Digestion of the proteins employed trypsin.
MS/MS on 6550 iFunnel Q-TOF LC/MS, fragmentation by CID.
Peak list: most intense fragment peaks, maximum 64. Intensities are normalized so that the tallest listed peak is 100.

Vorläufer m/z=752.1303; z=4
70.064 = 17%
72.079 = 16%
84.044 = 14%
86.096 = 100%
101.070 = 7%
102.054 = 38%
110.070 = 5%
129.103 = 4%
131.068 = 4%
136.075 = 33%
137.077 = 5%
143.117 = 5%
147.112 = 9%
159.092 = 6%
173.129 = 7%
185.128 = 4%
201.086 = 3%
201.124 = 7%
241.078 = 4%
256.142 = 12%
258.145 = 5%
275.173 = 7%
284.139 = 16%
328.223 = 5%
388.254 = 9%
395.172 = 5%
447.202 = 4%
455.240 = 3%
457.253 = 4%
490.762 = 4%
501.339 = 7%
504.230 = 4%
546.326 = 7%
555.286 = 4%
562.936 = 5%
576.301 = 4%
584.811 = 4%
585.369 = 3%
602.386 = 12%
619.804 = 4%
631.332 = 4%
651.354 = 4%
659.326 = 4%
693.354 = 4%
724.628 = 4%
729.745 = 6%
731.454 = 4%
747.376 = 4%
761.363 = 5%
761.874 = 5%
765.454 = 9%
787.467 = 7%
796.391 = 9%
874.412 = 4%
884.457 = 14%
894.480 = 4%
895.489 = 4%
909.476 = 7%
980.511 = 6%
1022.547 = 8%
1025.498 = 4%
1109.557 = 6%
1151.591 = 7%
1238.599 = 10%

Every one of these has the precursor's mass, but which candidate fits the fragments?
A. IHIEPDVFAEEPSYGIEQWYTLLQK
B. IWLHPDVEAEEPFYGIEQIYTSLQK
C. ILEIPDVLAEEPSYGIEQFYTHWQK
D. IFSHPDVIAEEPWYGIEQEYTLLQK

Final answer: D, IFSHPDVIAEEPWYGIEQEYTLLQK.

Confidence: 0.99
Explained peaks:
86.096  imm L/I
102.054  imm E
136.075  imm Y
70.064  imm P
284.139  internal PW
72.079  imm V
884.457  y14^2
84.044  imm E-H2O
256.142  internal PW-CO
602.386  y5
1238.599  b11
765.454  y6
796.391  b7
388.254  y3
147.112  y1
1022.547  y8
101.070  imm Q
501.339  y4
275.173  y2
1151.591  y9
909.476  b8
1109.557  b10
159.092  imm W
980.511  b9
137.077  imm Y iso1
110.070  imm H
328.223  internal TLL
761.363  b13^2
258.145  y2-NH3
490.762  b9^2
185.128  internal IA
129.103  y1-H2O
619.804  b11^2
447.202  internal PWY
895.489  y7 iso1
659.326  b12-H2O^2
894.480  y7
555.286  b10^2
576.301  y9^2
585.369  y5-NH3
201.086  internal AE
455.240  b8^2